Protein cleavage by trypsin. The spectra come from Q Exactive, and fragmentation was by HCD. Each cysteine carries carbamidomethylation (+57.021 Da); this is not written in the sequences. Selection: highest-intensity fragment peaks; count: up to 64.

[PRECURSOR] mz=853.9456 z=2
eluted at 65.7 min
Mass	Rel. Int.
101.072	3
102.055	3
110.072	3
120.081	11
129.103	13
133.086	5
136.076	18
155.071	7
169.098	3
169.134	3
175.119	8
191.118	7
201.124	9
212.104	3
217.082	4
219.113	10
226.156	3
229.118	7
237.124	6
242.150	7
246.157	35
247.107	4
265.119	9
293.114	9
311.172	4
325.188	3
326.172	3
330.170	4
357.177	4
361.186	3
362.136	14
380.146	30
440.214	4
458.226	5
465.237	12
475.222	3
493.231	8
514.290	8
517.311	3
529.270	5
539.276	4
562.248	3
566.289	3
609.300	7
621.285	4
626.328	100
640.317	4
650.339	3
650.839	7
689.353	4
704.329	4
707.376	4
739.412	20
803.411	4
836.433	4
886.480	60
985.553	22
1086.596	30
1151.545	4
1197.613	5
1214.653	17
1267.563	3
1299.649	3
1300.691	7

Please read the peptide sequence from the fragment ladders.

The precursor's neutral mass is 1705.877 Da, given m/z 853.9456 and charge 2+.

For the y series, read from the C-terminus and start from water plus a proton (19.018):
y1 175.119: +156.101 = R
y2 246.157: +71.038 = A
y3 361.186: +115.029 = D
y5 529.270: +168.084 = possibly A + P (order not shown)
y6 626.328: +97.058 = P
y7 739.412: +113.084 = L/I
y8 886.480: +147.068 = F
y9 985.553: +99.073 = V
y10 1086.596: +101.043 = T
y11 1214.653: +128.057 = Q
The last y ion falls 492.23 short of MH+, which corresponds to an unread stretch

b ions in order from the N-terminus, measured from a proton (1.007):
b2 265.119: +264.112 = possibly T + Y (order not shown)
b3 380.146: +115.027 = D
b4 493.231: +113.085 = L/I
b5 621.285: +128.054 = Q

Sequence with mass gaps: <264.112>DLQTVFLP<168.084>DAR. Each L may be isoleucine.

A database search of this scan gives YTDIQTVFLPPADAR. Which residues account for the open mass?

The gap of 264.112 is YT, calculated 264.111.
The gap of 168.084 is PA, calculated 168.090.
Calculated mass 1705.868 Da; observed 1705.877 Da.

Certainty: 99%
Interpreted peaks: Q immonium (101.07); F immonium (120.08); Y immonium (136.08); internal PA (169.10); y1 (175.12); internal TV (201.12); internal TD (217.08); internal DI (229.12); a2 (237.12); internal IQ (242.15); y2 (246.16); b2-18 (247.11); b2 (265.12); internal DIQ (357.18); y3 (361.19); b3-18 (362.14); b3 (380.15); internal TDIQ (458.23); a4 (465.24); b4-18 (475.22); b4 (493.23); y5 (529.27); y6-17 (609.30); b5 (621.29); y6 (626.33); b6-18 (704.33); y7 (739.41); y8 (886.48); y9 (985.55); y10 (1086.60); y11 (1214.65)